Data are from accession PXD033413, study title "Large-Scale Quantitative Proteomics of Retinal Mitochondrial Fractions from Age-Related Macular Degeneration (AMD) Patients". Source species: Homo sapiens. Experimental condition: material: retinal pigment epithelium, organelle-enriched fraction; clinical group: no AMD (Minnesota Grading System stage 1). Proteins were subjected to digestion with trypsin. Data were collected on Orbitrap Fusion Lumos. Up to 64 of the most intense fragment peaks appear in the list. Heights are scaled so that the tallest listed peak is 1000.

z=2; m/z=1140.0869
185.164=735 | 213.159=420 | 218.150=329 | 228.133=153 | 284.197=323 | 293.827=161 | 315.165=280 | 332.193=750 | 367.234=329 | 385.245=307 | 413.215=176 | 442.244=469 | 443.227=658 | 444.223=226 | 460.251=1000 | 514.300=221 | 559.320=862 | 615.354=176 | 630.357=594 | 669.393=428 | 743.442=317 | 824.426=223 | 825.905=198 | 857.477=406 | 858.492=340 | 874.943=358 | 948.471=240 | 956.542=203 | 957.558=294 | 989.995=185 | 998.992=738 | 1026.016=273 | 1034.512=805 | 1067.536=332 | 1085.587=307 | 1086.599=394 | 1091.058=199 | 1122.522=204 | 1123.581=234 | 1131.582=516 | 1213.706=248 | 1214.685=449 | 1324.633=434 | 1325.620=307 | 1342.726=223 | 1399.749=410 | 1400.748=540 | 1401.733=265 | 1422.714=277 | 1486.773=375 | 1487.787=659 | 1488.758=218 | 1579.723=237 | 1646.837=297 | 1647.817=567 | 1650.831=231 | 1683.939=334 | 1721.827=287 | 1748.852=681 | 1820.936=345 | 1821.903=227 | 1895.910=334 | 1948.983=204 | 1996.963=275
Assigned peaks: 218.150 -> y2 +AK, 332.193 -> y3 +N, 460.251 -> y4 +Q, 559.320 -> y5 +V, 630.357 -> y6 +A, 743.442 -> y7 +L, 857.477 -> y8 +N, 956.542 -> y9 +V, 1085.587 -> y10 +E, 1213.706 -> y11 +K, 1342.726 -> y12 +E, 1399.749 -> y13 +G, 1486.773 -> y14 +S, 1646.837 -> y15 +C[Carbamidomethyl], 213.159 -> b2 +VI, 284.197 -> b3 +A, 385.245 -> b4 +T, 1422.714 -> b13, 315.165 -> y3-17, 443.227 -> y4-17, 989.995 -> y18-17^2, 367.234 -> b4-18, 514.300 -> b5-18, 615.354 -> b6-18, 185.164 -> a2, 1131.582 -> prec-17^2, 228.133 -> int. NL, 413.215 -> int. AVQN, 1086.599 -> y10 13C, 1400.748 -> y13 13C, 1487.787 -> y14 13C
Possible identities:
- VIATFTC[Carbamidomethyl]SGEKEVNLAVQNAK - 99%
Modifications: carbamidomethylation on C7; Calculated monoisotopic mass: 2278.1627 Da; Precursor error: -1.5 ppm; Matched intensity: 53%; Bonds covered: 17 of 20; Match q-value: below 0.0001; Source protein: 4-trimethylaminobutyraldehyde dehydrogenase (ALDH9A1, P49189); Precursor neutral mass: 2278.159 Da; Order not fixed by the main ion series: V1-I2, F5-T6, A20-K21